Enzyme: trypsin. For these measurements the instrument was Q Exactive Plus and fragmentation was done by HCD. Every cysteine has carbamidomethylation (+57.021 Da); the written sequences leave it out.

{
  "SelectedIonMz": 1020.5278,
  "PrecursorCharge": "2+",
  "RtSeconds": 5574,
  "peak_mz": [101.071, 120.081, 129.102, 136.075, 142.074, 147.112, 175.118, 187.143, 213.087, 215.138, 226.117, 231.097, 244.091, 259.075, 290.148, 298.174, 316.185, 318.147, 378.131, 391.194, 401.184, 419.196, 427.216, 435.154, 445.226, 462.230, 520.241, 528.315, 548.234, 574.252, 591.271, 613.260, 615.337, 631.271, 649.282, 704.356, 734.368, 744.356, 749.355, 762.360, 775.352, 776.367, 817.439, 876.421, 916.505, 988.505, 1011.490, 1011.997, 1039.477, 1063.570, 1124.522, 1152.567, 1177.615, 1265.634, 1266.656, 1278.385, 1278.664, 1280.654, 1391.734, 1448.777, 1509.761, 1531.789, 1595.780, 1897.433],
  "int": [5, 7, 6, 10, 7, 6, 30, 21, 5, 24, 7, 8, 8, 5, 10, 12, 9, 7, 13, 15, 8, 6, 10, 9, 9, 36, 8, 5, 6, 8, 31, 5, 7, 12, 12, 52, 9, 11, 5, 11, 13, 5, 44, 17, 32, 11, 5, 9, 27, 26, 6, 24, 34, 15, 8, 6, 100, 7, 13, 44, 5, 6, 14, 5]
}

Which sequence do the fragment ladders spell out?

In neutral form, the 2+ precursor at m/z 1020.5278 has a mass of 2039.041 Da.

With water plus a proton (19.018) as the starting point, the y ladder from the C-terminus reads:
y1 175.118: +156.100 = R
y2 290.148: +115.030 = D
y3 391.194: +101.046 = T
y4 462.230: +71.036 = A
y5 591.271: +129.041 = E
y6 704.356: +113.085 = L/I
y7 817.439: +113.083 = L/I
y8 916.505: +99.066 = V
y9 1063.570: +147.065 = F
y10 1177.615: +114.045 = N
y11 1278.664: +101.049 = T
y12 1391.734: +113.070 = L/I
y14 1595.780: +204.046 = a gap that fits G + M(+15.99) (order open)
Delta (MH+ - last y): 444.27 = an unresolved gap

Reading from the N-terminal end, the b series starts at a proton (1.007):
b2 215.138: +214.131 = a gap that fits L/I + T (order open)
b3 316.185: +101.047 = T
b4 445.226: +129.041 = E
b6 649.282: +204.056 = a gap that fits G + M(+15.99) (order open)
b7 762.360: +113.078 = L/I
b(n) 1124.522: +362.162 = an unresolved gap

These singly charged ions give only part of the sequence: {214.131}TE{204.056}LTNFVLLEATDR. Each L may be isoleucine.

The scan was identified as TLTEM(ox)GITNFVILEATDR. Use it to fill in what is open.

The gap of 214.131 is TL, calculated 214.132.
The gap of 204.056 is M(ox)G, calculated 204.057.
Whole peptide: calculated 2039.025 Da, measured 2039.041.

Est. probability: 90%
Fragment assignments:
| m/z | ion |
|---|---|
| 175.118 | y1 +R |
| 290.148 | y2 +D |
| 391.194 | y3 +T |
| 462.230 | y4 +A |
| 591.271 | y5 +E |
| 704.356 | y6 +L |
| 817.439 | y7 +I |
| 916.505 | y8 +V |
| 1063.570 | y9 +F |
| 1177.615 | y10 +N |
| 1278.664 | y11 +T |
| 1391.734 | y12 +I |
| 1448.777 | y13 +G |
| 1595.780 | y14 +M(ox) |
| 215.138 | b2 +TL |
| 316.185 | b3 +T |
| 445.226 | b4 +E |
| 649.282 | b6 +M(ox)G |
| 762.360 | b7 +I |
| 1124.522 | b10 +TNF |
| 298.174 | b3-H2O |
| 427.216 | b4-H2O |
| 574.252 | b5-H2O |
| 631.271 | b6-H2O |
| 744.356 | b7-H2O |
| 187.143 | a2 |
| 734.368 | a7 |
| 1011.997 | precursor-NH3^2+ |
| 213.087 | int TE-H2O |
| 231.097 | int TE |
| 318.147 | int M(ox)GI |
| 378.131 | int TEM(ox) |
| 419.196 | int M(ox)GIT |
| 435.154 | int TEM(ox)G |
| 120.081 | immonium F |